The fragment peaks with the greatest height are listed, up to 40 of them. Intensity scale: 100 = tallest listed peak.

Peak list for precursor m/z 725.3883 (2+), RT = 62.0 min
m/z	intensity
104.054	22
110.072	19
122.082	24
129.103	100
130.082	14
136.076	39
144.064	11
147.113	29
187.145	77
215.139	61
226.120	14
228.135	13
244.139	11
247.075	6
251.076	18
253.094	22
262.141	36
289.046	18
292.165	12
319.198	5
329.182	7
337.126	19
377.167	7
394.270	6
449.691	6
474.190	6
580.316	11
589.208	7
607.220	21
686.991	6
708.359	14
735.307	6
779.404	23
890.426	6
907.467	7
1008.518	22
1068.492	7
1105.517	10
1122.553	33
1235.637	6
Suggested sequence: TLINTQAQNFATK
Assignment confidence: 99%
Calculated monoisotopic mass: 1448.7623 Da | Mass error: -0.2 ppm | Intensity explained: 53% | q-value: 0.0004 | Protein match: UBC core domain-containing protein (GSPATT00031793001, A0BSP4) | Location: 15-27 | Residues whose order the peaks leave open: T1-L2, N9-F10, A11-T12
Peaks accounted for: y1 (147.113); y3 (319.198); y5 (580.316); y6 (708.359); y7 (779.404); y8 (907.467); y9 (1008.518); y10 (1122.553); y11 (1235.637); b2 (215.139); y1-H2O (129.103); y8-NH3 (890.426); y10-NH3 (1105.517); a2 (187.145); internal-INT (329.182)

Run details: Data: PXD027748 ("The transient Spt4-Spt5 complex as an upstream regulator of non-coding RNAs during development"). The sample derives from Paramecium tetraurelia. Sample conditions: material: whole-cell extract; time: beginning of sexual cycle (meiosis); medium: WGP medium, then starved; extract: anti-FLAG immunoprecipitate. Peptides were generated by digestion with trypsin. Instrument used: Q Exactive.